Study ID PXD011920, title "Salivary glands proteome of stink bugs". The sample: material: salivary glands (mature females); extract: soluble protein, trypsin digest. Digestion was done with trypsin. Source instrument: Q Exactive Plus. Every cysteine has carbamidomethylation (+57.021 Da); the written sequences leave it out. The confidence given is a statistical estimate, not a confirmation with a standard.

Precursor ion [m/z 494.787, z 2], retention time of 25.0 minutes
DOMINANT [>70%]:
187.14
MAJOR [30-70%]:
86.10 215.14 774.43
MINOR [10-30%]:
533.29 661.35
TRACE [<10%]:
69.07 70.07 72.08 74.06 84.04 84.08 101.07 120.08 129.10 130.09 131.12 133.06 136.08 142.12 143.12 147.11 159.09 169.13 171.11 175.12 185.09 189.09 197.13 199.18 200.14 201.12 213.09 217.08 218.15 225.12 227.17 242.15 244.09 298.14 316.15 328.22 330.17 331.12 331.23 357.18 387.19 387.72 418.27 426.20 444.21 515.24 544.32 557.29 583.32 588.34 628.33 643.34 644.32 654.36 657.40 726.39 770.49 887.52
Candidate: TLIQDSLAK
P(correct): 0.99
Also possible: none close
Mods: none
Formula: C43H77N11O15
Theoretical neutral mass: 987.5601 Da
Matched intensity: 84%
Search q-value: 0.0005
Annotated peaks: 74.06: a1, 84.04: Imm-Q-NH3, 84.08: Imm-K-NH3, 86.10: Imm-L/I, 101.07: Imm-Q, 129.10: y1-H2O, 130.09: y1-NH3, 147.11: y1, 187.14: a2, 197.13: b2-H2O, 199.18: LI-CO internal, 200.14: y2-H2O, 201.12: y2-NH3, 215.14: b2, 218.15: y2, 227.17: LI internal, 242.15: IQ internal, 244.09: QD internal, 298.14: DSL-H2O internal, 316.15: DSL internal, 328.22: b3, 331.12: QDS internal, 331.23: y3, 357.18: IQD internal, 387.19: DSLA internal, 387.72: y7++, 418.27: y4, 444.21: IQDS internal, 533.29: y5, 643.34: y6-H2O, 644.32: y6-NH3, 661.35: y6, 774.43: y7, 887.52: y8